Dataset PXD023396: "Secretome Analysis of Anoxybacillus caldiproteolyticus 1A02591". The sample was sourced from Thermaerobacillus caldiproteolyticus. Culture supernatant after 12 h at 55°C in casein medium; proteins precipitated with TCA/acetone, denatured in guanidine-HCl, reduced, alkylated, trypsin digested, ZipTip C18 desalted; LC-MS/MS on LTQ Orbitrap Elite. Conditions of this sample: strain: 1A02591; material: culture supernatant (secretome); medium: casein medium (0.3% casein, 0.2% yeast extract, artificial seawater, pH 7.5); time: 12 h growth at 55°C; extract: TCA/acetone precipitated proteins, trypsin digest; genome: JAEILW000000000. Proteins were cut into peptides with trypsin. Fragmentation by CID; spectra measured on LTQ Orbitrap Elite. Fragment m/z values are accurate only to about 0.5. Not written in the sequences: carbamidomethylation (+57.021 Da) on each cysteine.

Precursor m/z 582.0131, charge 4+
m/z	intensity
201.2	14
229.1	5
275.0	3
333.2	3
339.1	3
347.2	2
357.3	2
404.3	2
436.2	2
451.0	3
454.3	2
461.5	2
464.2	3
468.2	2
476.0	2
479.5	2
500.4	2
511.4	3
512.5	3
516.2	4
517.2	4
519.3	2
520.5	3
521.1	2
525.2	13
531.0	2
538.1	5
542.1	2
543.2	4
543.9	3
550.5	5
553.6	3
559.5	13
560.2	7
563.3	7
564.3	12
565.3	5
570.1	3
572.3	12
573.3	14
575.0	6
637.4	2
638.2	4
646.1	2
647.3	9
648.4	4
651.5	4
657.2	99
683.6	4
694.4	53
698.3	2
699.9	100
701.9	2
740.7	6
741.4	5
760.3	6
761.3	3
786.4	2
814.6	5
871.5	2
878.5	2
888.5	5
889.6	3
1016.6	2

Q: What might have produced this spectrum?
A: DLQGFHPGGTNEHEENVMSAR
How sure: 0.99
Not ruled out: nothing close

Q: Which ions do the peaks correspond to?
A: 201.2 a2 | 333.2 y3 | 464.2 y4 | 563.3 y5 | 657.2 y18(3+) | 694.4 b19(3+) | 699.9 y19(3+) or y12-18(2+) | 760.3 b14(2+) | 814.6 y15(2+)

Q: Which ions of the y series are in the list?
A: y3, y4, y5, y15 and y18.